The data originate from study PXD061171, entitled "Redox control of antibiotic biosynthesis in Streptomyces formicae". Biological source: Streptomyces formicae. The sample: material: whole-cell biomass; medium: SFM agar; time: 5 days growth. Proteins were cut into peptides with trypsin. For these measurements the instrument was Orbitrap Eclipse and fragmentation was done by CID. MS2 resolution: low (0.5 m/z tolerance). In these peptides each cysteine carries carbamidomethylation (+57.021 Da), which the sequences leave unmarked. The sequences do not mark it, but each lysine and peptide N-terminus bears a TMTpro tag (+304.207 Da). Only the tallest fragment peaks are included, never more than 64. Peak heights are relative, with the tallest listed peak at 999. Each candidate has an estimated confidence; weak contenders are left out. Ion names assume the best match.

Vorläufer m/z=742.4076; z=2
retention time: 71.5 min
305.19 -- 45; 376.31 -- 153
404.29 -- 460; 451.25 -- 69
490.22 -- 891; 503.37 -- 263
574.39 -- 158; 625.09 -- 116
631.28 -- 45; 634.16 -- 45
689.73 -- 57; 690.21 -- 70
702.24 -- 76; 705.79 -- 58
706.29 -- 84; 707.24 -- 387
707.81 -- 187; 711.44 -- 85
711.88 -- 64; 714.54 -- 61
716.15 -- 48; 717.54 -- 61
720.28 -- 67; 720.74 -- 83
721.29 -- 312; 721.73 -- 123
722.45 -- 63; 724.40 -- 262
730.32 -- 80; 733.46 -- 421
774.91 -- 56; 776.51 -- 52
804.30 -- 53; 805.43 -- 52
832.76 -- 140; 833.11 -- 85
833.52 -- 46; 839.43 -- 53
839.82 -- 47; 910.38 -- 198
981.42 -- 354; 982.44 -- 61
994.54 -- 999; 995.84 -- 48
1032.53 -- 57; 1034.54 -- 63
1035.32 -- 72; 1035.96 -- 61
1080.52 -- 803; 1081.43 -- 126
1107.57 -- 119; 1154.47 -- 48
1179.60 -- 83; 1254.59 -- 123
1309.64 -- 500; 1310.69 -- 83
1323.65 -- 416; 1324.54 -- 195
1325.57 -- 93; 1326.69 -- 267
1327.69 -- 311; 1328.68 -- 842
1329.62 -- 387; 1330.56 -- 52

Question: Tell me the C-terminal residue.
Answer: Arginine (R).

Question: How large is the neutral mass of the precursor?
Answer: 1482.801 Da, calculated as (m/z − 1.00728) × 2.

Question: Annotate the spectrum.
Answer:
490.22,y4
910.38,y8
981.42,y9 +A
1080.52,y10 +V
404.29,b1 +V
503.37,b2 +V
574.39,b3 +A
631.28,b4 +G
994.54,b7 +TFD
1107.57,b8 +L
1309.64,b10 +SD
714.54,b5-H2O
376.31,a1
733.46,precursor-H2O^2
982.44,y9 iso1
1081.43,y10 iso1
1310.69,b10 iso1

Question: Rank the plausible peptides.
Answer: VVAGTFDLSDR
Conf.: 99%

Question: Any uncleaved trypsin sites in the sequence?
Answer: It has none.

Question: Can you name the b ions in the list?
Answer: b1, b2, b3, b4, b7, b8 and b10.

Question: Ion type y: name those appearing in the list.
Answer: y4, y8, y9 and y10.